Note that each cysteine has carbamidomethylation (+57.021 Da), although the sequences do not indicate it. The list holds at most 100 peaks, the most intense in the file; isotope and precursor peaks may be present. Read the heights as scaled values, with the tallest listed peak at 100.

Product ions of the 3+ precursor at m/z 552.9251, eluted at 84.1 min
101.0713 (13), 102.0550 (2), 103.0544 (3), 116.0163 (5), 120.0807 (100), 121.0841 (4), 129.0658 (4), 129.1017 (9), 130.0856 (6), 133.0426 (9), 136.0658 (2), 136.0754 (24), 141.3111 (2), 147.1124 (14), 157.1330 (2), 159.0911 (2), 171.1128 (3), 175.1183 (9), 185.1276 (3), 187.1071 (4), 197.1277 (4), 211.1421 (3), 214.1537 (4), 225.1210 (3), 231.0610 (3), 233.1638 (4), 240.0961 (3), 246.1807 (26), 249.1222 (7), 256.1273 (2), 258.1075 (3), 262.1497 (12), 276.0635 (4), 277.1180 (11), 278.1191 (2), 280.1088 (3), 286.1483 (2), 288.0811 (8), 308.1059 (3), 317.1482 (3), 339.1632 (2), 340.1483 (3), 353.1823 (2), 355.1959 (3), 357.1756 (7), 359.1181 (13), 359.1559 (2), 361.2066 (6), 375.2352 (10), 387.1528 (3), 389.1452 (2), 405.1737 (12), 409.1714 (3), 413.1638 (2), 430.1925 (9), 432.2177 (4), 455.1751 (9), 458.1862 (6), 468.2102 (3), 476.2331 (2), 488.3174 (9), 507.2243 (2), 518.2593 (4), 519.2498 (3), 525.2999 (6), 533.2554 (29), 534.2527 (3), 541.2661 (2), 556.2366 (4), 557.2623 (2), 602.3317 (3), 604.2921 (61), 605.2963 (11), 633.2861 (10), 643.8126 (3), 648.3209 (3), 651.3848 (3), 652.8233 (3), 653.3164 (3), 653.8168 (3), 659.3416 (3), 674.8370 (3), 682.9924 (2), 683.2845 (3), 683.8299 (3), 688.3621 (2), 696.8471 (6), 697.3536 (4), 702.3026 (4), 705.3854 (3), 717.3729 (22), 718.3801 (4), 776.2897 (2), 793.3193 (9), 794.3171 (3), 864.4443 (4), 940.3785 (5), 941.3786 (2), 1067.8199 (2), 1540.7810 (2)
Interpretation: FEQLDCFLAGDDVK, probability 99%
Theoretical neutral mass: 1655.7501 Da
Precursor mass error: +2.0 ppm
Cleavages seen: 12 of 13
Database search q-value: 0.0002
Observed mass: 1655.753 Da
Residues whose order the peaks leave open: F1-E2
Fragment annotation:
* 101.07 = Imm-Q
* 102.06 = Imm-E
* 120.08 = Imm-F
* 121.08 = Imm-F 13C
* 129.07 = int(AG)
* 129.10 = y1-18
* 130.09 = y1-17
* 133.04 = Imm-C(cam)
* 147.11 = y1
* 157.13 = int(LA-28)
* 185.13 = int(LA)
* 231.06 = int(DD)
* 240.10 = int(EQ-18)
* 246.18 = y2
* 249.12 = a2
* 258.11 = int(EQ)
* 276.06 = int(DC)
* 277.12 = b2
* 278.12 = b2 13C
* 280.11 = int(CF-28)
* 288.08 = int(GDD)
* 308.11 = int(CF)
* 357.18 = int(QLD)
* 359.12 = int(AGDD)
* 361.21 = y3
* 387.15 = int(GDDV)
* 389.15 = int(LDC)
* 405.17 = b3
* 476.23 = y4
* 518.26 = b4
* 533.26 = y5
* 604.29 = y6
* 605.30 = y6 13C
* 633.29 = b5
* 717.37 = y7
* 718.38 = y7 13C
* 776.29 = b6-17
* 793.32 = b6
* 794.32 = b6 13C
* 864.44 = y8
* 940.38 = b7
* 941.38 = b7 13C

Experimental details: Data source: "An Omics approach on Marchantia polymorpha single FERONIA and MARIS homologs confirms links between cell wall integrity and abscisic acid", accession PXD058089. The sample under study is from Marchantia polymorpha. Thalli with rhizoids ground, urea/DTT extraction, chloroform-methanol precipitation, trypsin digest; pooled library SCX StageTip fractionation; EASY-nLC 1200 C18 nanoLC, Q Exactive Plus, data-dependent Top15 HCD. Experimental condition: run type: fraction series; material: thallus with rhizoids; pooled conditions: Tak-1, Tak-2, Mpfer-1, Mpmri-1; extract: strong cation exchange fractionation; fraction: SCX fraction 6. The protein sample was treated with trypsin for digestion. Instrument: Q Exactive Plus; fragmentation: HCD.